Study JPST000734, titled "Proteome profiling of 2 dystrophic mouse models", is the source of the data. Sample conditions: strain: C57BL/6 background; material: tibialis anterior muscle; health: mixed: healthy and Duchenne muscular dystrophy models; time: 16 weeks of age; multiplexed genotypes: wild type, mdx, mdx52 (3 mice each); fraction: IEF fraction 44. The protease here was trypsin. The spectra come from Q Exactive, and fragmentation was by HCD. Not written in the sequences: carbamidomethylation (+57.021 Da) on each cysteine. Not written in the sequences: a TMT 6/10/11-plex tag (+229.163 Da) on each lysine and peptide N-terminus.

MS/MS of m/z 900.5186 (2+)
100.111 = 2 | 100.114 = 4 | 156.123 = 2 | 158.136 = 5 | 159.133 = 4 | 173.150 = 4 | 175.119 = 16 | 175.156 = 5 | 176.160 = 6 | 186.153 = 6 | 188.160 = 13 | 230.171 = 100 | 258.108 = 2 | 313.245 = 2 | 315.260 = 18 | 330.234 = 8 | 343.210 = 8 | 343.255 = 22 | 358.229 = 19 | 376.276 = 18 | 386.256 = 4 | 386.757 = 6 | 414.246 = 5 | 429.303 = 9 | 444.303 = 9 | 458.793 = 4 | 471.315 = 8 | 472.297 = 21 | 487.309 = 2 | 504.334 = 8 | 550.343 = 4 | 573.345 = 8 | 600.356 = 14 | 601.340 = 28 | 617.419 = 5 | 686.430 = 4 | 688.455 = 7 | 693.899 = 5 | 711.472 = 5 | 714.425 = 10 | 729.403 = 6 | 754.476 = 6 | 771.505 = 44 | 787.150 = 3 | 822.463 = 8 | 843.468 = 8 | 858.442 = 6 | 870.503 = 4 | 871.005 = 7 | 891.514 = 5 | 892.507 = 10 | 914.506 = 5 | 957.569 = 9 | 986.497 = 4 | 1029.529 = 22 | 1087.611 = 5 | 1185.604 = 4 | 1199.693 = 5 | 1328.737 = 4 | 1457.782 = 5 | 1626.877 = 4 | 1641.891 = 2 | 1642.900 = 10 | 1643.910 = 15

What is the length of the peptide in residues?
Its length is 12 residues.

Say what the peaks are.
- y1, 175.119
- y3, 343.210
- y4, 414.246
- y5, 771.505
- y7, 957.569
- y9, 1199.693
- y9^2, 600.356
- y10, 1328.737
- y11, 1457.782
- b1, 343.255
- b2, 472.297
- b3, 601.340
- b4, 714.425
- b5, 843.468
- b6, 914.506
- b7, 1029.529
- b8^2, 693.899
- y5-NH3, 754.476
- a1, 315.260
- a2, 444.303
- a3, 573.345
- a4, 686.430
- precursor-H2O^2, 891.514
- internal KA, 429.303
- cleaved tag, 230.171

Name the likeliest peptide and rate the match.
LEEIEADKAPAR
Probability: 99%
Also possible: none in contention
Probable second peptide in the scan: QLEEEQQALQK (2+, m/z 901.51): y1 376.276, b2 471.315, y2 504.334, y3 617.419, y4 688.455, b4 729.403, b5 858.442, b6 986.497, b8 1185.604